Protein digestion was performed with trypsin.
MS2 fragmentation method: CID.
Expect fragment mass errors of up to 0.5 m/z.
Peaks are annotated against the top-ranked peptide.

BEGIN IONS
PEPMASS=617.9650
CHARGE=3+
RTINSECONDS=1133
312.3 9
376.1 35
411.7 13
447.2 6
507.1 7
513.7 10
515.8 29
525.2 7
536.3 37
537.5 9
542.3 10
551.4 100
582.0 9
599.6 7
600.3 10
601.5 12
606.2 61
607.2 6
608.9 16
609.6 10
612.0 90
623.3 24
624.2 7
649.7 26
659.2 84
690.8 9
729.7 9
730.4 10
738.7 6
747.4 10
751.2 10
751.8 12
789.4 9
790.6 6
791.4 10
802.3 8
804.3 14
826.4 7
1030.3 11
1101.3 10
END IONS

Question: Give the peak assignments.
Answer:
376.1 → y(1)
536.3 → y(2)
623.3 → y(3)
312.3 → y(3)++
751.2 → y(4)
411.7 → y(5)++
525.2 → y(7)++
1030.3 → b(8)
1101.3 → b(9)
551.4 → b(9)++
659.2 → b(11)++
542.3 → b(9)-H2O++
649.7 → b(11)-H2O++
729.7 → b(12)-H2O++
515.8 → b(8)++ or y(7)-H2O++
606.2 → b(10)-H2O++ or y(3)-NH3
747.4 → y(12)++ or b(5)
804.3 → b(6) or y(5)-H2O
612.0 → prec-H2O+++
624.2 → y(3) isotope

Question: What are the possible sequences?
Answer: [+229.1629]-EADDSGPEAQSC[+57.0215]K[+229.1629]
Estimated probability: 0.99

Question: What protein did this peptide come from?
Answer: Rho guanine nucleotide exchange factor 4 (Arhgef4, Q7TNR9, Mus musculus), residues 63 to 75.

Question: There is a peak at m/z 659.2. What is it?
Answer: m/z 659.2 is b(11)++: the first 11 residues (EADDSGPEAQS), charge 2+.